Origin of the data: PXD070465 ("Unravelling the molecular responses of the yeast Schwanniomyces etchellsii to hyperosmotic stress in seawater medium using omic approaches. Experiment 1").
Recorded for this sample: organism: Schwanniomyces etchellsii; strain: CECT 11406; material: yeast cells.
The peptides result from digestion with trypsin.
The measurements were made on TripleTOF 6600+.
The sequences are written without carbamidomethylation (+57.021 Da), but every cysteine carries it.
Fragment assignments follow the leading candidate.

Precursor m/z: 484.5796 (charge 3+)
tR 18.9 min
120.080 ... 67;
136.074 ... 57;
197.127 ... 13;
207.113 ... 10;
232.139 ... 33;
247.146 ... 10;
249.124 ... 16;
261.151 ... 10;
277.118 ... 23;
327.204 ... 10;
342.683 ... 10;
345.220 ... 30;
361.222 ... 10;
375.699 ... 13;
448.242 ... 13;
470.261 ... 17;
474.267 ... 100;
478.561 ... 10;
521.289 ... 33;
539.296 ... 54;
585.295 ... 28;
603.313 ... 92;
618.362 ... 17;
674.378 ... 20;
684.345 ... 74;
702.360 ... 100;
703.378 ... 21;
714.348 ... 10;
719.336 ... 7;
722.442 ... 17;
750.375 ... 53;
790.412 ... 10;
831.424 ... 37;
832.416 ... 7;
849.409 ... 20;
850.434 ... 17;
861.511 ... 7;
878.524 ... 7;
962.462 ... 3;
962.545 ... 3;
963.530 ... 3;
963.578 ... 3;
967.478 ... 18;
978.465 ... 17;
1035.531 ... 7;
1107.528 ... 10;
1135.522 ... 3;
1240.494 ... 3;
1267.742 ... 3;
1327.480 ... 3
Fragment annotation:
mz,ion
232.139,y_2 +GR
345.220,y_3 +L
474.267,y_4 +E
603.313,y_5 +E
750.375,y_6 +F
375.699,y_6^2+
539.296,b_5
702.360,b_6 +Y
849.409,b_7 +F
978.465,b_8 +E
1107.528,b_9 +E
585.295,y_5-H2O
521.289,b_5-H2O
684.345,b_6-H2O
342.683,b_6-H2O^2+
831.424,b_7-H2O
197.127,int. PV
249.124,int. FE-CO
277.118,int. FE
120.080,imm. F
136.074,imm. Y
Best hit: EGRPVYFEELGR
Est. probability: 0.99
PTMs: none | Mass error: -2.4 ppm | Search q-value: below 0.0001